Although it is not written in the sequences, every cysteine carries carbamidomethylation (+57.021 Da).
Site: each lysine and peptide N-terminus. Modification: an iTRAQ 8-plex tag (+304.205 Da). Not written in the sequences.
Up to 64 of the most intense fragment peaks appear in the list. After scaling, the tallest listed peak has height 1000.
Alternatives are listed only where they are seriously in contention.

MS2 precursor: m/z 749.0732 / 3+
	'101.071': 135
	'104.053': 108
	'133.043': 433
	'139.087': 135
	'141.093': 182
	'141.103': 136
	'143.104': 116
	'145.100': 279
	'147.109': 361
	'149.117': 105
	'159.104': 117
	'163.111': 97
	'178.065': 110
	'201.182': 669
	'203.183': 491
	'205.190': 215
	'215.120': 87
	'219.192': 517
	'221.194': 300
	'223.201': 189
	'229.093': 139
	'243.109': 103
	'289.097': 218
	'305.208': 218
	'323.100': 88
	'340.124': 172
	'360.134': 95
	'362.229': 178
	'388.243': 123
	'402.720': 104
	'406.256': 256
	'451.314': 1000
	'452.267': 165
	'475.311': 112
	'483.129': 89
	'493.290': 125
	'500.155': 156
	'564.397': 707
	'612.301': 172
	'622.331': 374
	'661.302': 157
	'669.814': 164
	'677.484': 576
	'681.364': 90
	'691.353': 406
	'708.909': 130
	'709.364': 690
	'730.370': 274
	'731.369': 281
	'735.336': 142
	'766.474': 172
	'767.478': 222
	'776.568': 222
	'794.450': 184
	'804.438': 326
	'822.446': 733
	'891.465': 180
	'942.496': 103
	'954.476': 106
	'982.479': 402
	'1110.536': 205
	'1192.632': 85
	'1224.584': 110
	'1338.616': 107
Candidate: TSESLCQNNMVILK
Probability correct: 99%
Mods: only the fixed ones
Elemental formula: C81[13C]14H165N25[15N]2O30S2
Theoretical neutral mass: 2244.2067 Da
Precursor mass error: -4.0 ppm
Cleavages seen: 12 of 13
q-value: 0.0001
Taxon: Capra hircus
Neutral mass: 2244.198 Da
Order taken from the database: M10-V11
Peak assignments:
imm Q 101.071
imm M 104.053
imm C(cam) 133.043
internal NN 229.093
internal QN 243.109
internal CQ 289.097
internal NNM 360.134
b1 406.256
y1 451.314
b2 493.290
y2 564.397
b3 622.331
y3 677.484
a4 681.364
b4-H2O 691.353
b4 709.364
a5 794.450
b5-H2O 804.438
b5 822.446
a6 954.476
b6 982.479
b7 1110.536
b8 1224.584
b9 1338.616

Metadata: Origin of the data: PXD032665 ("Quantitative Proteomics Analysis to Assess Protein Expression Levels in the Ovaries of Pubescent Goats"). The material is from Capra hircus. Sample details: strain: Anhui white goat; material: ovary; itraq mix: prepubertal and pubertal ovaries. Protease for the digest: trypsin. Instrument for these spectra: Q Exactive HF.